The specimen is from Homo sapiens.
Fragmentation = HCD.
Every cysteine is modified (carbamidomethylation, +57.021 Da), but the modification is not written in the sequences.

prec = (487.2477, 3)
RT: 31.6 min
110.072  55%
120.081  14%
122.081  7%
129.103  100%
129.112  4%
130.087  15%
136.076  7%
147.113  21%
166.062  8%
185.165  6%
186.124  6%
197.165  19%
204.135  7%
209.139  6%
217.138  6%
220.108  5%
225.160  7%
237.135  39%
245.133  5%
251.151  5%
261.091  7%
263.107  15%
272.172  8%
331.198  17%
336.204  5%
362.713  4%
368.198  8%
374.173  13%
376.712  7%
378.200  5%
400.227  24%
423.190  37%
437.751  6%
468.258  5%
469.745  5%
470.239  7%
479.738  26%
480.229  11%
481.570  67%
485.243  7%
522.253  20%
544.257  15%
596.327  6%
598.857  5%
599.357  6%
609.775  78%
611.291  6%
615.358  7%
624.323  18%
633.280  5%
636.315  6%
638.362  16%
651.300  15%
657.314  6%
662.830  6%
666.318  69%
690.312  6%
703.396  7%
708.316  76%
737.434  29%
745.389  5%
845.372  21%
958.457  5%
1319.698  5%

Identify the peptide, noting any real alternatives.
1. KLMELHGEGSSSGK - 0.99

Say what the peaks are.
110.072 (immonium H), 129.103 (y1-H2O), 130.087 (y1-NH3), 147.113 (y1), 186.124 (y2-H2O), 204.135 (y2), 217.138 (int(LM-CO)), 225.160 (b2-NH3), 245.133 (int(LM)), 251.151 (int(LH)), 261.091 (int(ME)), 368.198 (b6-NH3^2), 374.173 (int(LME)), 376.712 (b6^2), 378.200 (y4), 423.190 (y9^2), 469.745 (b8^2), 479.738 (y10^2), 481.570 (precursor-NH3^3), 485.243 (b4-NH3), 522.253 (y6), 544.257 (y11^2), 609.775 (y12^2), 615.358 (b5), 633.280 (y7-H2O), 651.300 (y7), 657.314 (b13^2), 666.318 (y13^2), 690.312 (y8-H2O), 708.316 (y8), 845.372 (y9), 958.457 (y10)

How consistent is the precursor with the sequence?
Error +5.2 ppm vs. calculated m/z 487.2452.